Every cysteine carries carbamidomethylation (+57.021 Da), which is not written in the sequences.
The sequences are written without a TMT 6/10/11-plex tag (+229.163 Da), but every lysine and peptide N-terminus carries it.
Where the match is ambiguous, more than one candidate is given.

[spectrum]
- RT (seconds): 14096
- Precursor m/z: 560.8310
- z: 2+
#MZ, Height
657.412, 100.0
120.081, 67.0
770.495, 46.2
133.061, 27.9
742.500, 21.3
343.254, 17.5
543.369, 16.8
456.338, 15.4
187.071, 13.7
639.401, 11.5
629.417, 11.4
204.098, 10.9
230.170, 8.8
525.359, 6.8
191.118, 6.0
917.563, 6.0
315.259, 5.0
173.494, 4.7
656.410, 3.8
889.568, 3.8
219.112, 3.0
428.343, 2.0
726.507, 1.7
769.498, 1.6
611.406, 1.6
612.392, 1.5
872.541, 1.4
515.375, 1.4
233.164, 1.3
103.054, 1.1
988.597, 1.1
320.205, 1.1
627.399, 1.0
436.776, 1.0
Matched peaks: [(133.061, "y1 +N"), (204.098, "y2 +A"), (343.254, "b1 +L"), (456.338, "b2 +L"), (543.369, "b3 +S"), (657.412, "b4 +N"), (770.495, "b5 +L"), (917.563, "b6 +F"), (988.597, "b7 +A"), (187.071, "y2-NH3"), (525.359, "b3-H2O"), (639.401, "b4-H2O"), (315.259, "a1"), (428.343, "a2"), (515.375, "a3"), (629.417, "a4"), (742.500, "a5"), (889.568, "a6"), (191.118, "internal FA-CO"), (219.112, "internal FA"), (120.081, "F immonium"), (230.170, "tag ion")]
Proposed peptide: LLSNLFAN
Reliability: high
Other possibilities: none
Matched intensity: 95%
Backbone bonds with an ion: 7 of 7
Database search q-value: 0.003
Neutral mass: 1119.647 Da
Termini: one end was not made by the enzyme

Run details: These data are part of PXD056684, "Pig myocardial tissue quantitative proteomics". The biological source of the sample is Sus scrofa domesticus. The sample: strain: Large White; material: myocardial tissue. The protease used was trypsin. Instrument: Orbitrap Fusion; fragmentation: HCD.